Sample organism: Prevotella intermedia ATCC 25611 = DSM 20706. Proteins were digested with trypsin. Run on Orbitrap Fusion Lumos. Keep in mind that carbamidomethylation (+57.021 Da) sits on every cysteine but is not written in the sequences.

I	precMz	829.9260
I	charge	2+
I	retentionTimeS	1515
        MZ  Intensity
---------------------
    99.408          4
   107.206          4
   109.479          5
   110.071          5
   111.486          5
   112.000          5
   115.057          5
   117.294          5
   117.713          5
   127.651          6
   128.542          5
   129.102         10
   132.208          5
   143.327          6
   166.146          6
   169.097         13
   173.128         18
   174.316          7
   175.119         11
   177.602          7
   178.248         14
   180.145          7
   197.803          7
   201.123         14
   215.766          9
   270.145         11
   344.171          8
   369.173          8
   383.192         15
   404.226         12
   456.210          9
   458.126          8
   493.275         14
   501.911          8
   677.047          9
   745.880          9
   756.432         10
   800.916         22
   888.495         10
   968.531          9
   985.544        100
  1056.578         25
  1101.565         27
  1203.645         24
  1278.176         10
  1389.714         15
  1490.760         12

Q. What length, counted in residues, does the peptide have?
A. It has 16 residues.

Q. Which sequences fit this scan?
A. PATGEFAPGGIKEQTR [99%]

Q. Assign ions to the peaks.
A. b2 169.097; y1 175.119; b3 270.145; y3 404.226; b5 456.210; y9++ 493.275; y14++ 745.880; y6-H2O 756.432; y8 888.495; y9 985.544; y10 1056.578; y11 1203.645; y13 1389.714; y14 1490.760

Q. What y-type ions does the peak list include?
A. y1, y3, y8, y9, y10, y11, y13 and y14.